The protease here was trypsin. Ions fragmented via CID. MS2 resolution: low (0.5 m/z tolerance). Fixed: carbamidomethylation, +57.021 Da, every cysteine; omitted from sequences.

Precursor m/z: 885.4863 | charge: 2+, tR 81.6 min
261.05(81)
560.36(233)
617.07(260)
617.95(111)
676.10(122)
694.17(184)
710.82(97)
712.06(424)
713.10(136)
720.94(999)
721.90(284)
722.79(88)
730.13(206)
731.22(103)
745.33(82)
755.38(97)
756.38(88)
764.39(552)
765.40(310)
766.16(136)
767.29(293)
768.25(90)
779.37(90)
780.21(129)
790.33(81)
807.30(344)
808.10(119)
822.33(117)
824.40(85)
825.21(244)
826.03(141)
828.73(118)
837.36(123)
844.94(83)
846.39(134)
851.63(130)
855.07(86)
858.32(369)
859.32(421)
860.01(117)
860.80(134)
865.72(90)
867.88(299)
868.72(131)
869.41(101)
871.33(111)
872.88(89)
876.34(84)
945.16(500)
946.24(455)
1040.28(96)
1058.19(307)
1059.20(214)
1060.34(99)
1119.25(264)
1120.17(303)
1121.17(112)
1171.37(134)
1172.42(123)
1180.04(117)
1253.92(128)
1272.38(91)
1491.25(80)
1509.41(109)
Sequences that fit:
1) ELSPATLLSQLNEIGGK, almost certain
Modifications: none
Molecular formula: C77H132N20O27
Monoisotopic mass: 1768.9571 Da
Precursor error: +0.5 ppm
Matched intensity: 47%
Peak assignments:
- y(14)++, 720.94
- y(15)++, 764.39
- y(9)+, 945.16
- b(7)+, 712.06
- y(8)+, 858.32
- b(8)-H2O+, 807.30
- y(10)+, 1058.19
- y(6)+, 617.07
- b(8)+, 825.21
- y(10)+ 13C, 1059.20
- y(7)+, 730.13
- b(7)-H2O+, 694.17
- b(8)+ 13C, 826.03
- b(7)+ 13C, 713.10
- y(11)+, 1171.37
- y(11)+ 13C, 1172.42
- y(6)+ 13C, 617.95
- y(7)+ 13C, 731.22
- b(10)+, 1040.28
- y(12)+, 1272.38
- precursor-H2O++, 876.34
- y(3)+, 261.05